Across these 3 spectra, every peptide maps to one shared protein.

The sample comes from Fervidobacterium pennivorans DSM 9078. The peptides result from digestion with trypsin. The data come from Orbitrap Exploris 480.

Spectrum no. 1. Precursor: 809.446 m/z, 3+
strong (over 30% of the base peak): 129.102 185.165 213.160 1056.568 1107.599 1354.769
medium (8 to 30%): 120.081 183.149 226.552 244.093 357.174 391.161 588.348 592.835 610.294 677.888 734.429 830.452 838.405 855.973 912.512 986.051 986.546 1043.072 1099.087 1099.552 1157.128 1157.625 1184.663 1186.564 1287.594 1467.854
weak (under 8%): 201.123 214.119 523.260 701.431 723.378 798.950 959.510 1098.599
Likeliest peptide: IVENFLNEIGIKPEELSAVVGR
Reliability: 0.99
Alternatives: none found
Annotation:
immonium F	120.081
a2+	185.165
int LS	201.123
b2+	213.160
int EN	244.093
int LNE	357.174
int ENF	391.161
y6+	588.348
y11++	592.835
y13++	677.888
y7+	701.431
y14++	734.429
y16++	855.973
y17++	912.512
y9+	959.510
y18++	986.051
y18++ isotope	986.546
y19++	1043.072
y10+	1056.568
y20-NH3++	1099.087
y20++	1107.599
y21++	1157.128
y21++ isotope	1157.625
y11+	1184.663
y13+	1354.769
y14+	1467.854

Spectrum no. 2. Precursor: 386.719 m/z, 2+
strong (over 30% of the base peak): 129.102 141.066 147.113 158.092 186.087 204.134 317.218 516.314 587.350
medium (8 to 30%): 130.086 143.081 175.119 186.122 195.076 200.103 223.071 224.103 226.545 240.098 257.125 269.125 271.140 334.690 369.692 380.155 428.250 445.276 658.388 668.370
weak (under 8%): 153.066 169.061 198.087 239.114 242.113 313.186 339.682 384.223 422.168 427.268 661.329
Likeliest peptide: NAAAQLGK
Reliability: 0.99
Alternatives: none found
Annotation:
y1-H2O+	129.102
y1-NH3+	130.086
int AA	143.081
y1+	147.113
a2+	158.092
b2-NH3+	169.061
b2+	186.087
y2-H2O+	186.122
int AQ	200.103
y2+	204.134
b3-H2O+	239.114
b3-NH3+	240.098
b3+	257.125
int AAQ	271.140
int AQL	313.186
y3+	317.218
int AAQL	384.223
y4-H2O+	427.268
y4-NH3+	428.250
y4+	445.276
y5+	516.314
y6+	587.350
y7+	658.388

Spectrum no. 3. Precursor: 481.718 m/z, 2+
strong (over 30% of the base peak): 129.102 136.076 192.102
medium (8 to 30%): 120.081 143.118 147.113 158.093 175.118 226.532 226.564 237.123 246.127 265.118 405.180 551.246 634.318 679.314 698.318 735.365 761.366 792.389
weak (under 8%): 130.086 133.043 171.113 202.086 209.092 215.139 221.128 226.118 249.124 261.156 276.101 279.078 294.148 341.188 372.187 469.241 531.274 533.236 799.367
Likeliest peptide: YTFEQM[Oxidation]K
Reliability: 0.99
Alternatives: none found
Annotation:
immonium F	120.081
y1-H2O+	129.102
y1-NH3+	130.086
immonium Y	136.076
y1+	147.113
int TF-CO	221.128
a2+	237.123
int TF	249.124
b2+	265.118
int QM[Oxidation]	276.101
y2+	294.148
y3-NH3+	405.180
y4-H2O+	533.236
y4+	551.246
y5-CH4SO+	634.318
y5+	698.318
y6-CH4SO+	735.365
y6+	799.367

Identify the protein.
Probable butyrate kinase (buk, H9UAE4).

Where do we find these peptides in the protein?
IVENFLNEIGIKPEELSAVVGR (52-73), NAAAQLGK (163-170), YTFEQMK (231-237).

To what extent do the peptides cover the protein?
In residues: 37 of 361, or 10%.